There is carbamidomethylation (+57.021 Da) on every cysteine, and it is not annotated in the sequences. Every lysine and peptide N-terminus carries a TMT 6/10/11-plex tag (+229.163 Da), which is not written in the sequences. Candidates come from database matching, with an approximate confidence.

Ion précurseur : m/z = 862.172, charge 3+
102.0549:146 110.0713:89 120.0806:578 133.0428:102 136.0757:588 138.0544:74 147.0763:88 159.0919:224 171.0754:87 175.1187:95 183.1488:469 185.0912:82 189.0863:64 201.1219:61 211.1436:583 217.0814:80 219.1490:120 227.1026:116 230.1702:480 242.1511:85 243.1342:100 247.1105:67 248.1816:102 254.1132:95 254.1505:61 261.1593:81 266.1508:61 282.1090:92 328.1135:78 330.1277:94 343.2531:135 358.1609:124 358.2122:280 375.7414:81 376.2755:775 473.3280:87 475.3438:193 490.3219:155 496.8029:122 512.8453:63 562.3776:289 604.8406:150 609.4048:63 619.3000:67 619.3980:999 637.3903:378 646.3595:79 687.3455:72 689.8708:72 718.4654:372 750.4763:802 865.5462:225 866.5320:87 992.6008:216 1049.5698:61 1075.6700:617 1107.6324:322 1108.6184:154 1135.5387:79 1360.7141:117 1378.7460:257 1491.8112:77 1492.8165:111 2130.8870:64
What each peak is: imm(E) 102.0549, imm(F) 120.0806, internal TS-H2O 171.0754, internal LP-CO 183.1488, internal TS 189.0863, internal SL 201.1219, internal LP 211.1436, internal DT 217.0814, tag ion 230.1702, internal LE 243.1342, internal FI 261.1593, b1 343.2531, internal LED 358.1609, internal PLF 358.2122, y1 376.2755, y2 475.3438, b2 490.3219, y3 562.3776, y4 619.3980, b3 637.3903, y5 718.4654, b4 750.4763, b6 992.6008, y8 1075.6700, b7 1107.6324, b10-H2O 1378.7460
Best match: LFFILEDTTSLPLFVGSVK [very strong, 99%]
Molecular formula: C119[13C]8H200N22[15N]2O32
Theoretical neutral mass: 2583.4970 Da
Explained intensity: 68%
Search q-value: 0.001
Precursor neutral mass: 2583.494 Da
Specificity: one end was not made by the enzyme
Residues the ladder does not order: L5-E6, T8-L11, P12-F14

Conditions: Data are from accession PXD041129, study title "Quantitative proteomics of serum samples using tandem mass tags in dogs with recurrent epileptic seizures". In terms of species, the sample is from Canis lupus. Conditions of this sample: material: serum. The proteins were cleaved with trypsin. The experiment used Q Exactive as its mass spectrometer.